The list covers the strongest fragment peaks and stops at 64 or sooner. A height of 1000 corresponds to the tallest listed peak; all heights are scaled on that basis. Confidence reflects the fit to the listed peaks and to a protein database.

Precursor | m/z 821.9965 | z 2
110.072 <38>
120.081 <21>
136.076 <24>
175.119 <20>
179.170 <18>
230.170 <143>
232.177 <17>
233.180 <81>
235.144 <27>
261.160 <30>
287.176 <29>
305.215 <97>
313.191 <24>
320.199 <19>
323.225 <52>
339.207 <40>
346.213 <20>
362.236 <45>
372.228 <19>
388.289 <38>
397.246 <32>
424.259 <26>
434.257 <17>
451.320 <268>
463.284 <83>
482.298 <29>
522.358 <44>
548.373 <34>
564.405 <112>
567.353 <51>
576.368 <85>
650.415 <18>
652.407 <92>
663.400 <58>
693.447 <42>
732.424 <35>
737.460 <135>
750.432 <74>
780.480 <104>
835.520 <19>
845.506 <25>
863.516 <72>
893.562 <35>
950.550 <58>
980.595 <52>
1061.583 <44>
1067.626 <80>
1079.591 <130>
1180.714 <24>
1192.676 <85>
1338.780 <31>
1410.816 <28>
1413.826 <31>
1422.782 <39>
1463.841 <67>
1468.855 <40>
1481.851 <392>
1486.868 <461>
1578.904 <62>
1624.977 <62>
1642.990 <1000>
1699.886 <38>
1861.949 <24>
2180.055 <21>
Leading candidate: [+304.2071]-GTISSLSELK[+304.2071]
Confidence: very high
Runners-up: none close
Modifications: a TMTpro tag on the N-terminus and a TMTpro tag on K10 | Monoisotopic mass: 1641.9798 Da | Explained intensity: 53% | Bond coverage: 9 of 9 | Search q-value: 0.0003 | Measured neutral mass: 1641.978 Da | Order taken from the database: none
Marked peaks: y1 +K[+304.2071] 451.320, y2 +L 564.405, y3 +E 693.447, y4 +S 780.480, y5 +L 893.562, y6 +S 980.595, y7 +S 1067.626, y8 +I 1180.714, b1 +[+304.2071]-G 362.236, b2 +T 463.284, b3 +I 576.368, b4 +S 663.400, b5 +S 750.432, b6 +L 863.516, b7 +S 950.550, b8 +E 1079.591, b9 +L 1192.676, b5-H2O 732.424, b6-H2O 845.506, b8-H2O 1061.583, a3 548.373, a6 835.520, p 1642.990, cleaved tag 305.215

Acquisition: This one is from Python bivittatus. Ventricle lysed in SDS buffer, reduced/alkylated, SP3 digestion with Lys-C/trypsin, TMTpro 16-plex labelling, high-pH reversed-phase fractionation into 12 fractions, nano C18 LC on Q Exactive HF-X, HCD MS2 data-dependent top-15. Sample details: material: heart ventricle tissue; mixed: pooled feeding timepoints (TMT multiplex). Proteins were digested with trypsin. Spectrometer: Q Exactive HF-X. Multiply charged fragments may be listed at their singly charged m/z, since the data were charge-deconvoluted.